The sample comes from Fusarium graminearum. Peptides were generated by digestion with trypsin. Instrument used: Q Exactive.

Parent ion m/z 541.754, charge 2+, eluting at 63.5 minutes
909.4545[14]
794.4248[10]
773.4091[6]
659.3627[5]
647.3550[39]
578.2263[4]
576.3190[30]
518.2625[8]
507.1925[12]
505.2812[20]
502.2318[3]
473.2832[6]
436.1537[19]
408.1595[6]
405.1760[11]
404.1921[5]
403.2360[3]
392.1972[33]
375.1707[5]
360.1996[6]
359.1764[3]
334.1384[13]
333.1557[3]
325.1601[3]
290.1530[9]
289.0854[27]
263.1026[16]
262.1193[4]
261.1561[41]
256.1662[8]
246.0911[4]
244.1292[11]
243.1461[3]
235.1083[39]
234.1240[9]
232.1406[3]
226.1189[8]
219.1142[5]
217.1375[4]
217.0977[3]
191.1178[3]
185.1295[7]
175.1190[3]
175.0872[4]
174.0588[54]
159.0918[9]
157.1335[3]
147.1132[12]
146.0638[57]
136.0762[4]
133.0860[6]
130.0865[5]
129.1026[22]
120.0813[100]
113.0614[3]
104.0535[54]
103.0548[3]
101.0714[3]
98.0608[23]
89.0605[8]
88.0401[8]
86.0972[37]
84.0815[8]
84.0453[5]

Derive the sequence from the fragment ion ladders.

Taking the precursor at m/z 541.754 with its charge of 2+, we get a neutral mass of 1081.493 Da.

For the y series, read from the C-terminus and start from water plus a proton (19.018):
y1 147.1132: +128.0954 = K
y2 261.1561: +114.0429 = N
y3 392.1972: +131.0411 = M
y4 505.2812: +113.0840 = L/I
y5 576.3190: +71.0378 = A
y6 647.3550: +71.0360 = A
y7 794.4248: +147.0698 = F
y8 909.4545: +115.0297 = D
End of the y ladder to MH+: 173.05 = M with the terminal +42.01

With a proton (1.007) as the starting point, the b ladder from the N-terminus reads:
b1 174.0588: +173.0515 = M with the terminal +42.01
b2 289.0854: +115.0266 = D
b3 436.1537: +147.0683 = F
b4 507.1925: +71.0388 = A
b5 578.2263: +71.0338 = A

This spectrum was matched to (ac)-MDFAALMNK, which has a computed mass of 1081.494 Da. Caveat: nothing in these steps tells L from I.

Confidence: firm, 99%
Matched peaks:
| m/z | ion |
|---|---|
| 120.0813 | imm(F) |
| 146.0638 | a1 |
| 104.0535 | imm(M) |
| 174.0588 | b1 |
| 261.1561 | y2 |
| 235.1083 | internal DF-CO |
| 647.3550 | y6 |
| 86.0972 | imm(L/I) |
| 392.1972 | y3 |
| 576.3190 | y5 |
| 289.0854 | b2 |
| 129.1026 | y1-H2O |
| 505.2812 | y4 |
| 436.1537 | b3 |
| 263.1026 | internal DF |
| 909.4545 | y8 |
| 334.1384 | internal DFA |
| 507.1925 | b4 |
| 147.1132 | y1 |
| 405.1760 | internal DFAA |
| 244.1292 | y2-NH3 |
| 794.4248 | y7 |
| 290.1530 | internal FAA |
| 88.0401 | imm(D) |
| 256.1662 | internal AAL |
| 84.0815 | imm(K-NH3) |
| 185.1295 | internal AL |
| 408.1595 | a3 |
| 130.0865 | y1-NH3 |
| 219.1142 | internal FA |
| 375.1707 | y3-NH3 |
| 578.2263 | b5 |
| 246.0911 | internal MN |
| 243.1461 | y2-H2O |
| 157.1335 | internal AL-CO |
| 359.1764 | internal LMN |
| 191.1178 | internal FA-CO |
| 403.2360 | internal FAAL |
Likely interfering peptide: NFAAMQALNWLQGR, 3+, precursor 540.61. Ions: y1 175.1190, y2 232.1406, b2 262.1193, b3 333.1557, y3 360.1996, b4 404.1921, y4 473.2832, y5 659.3627, y6 773.4091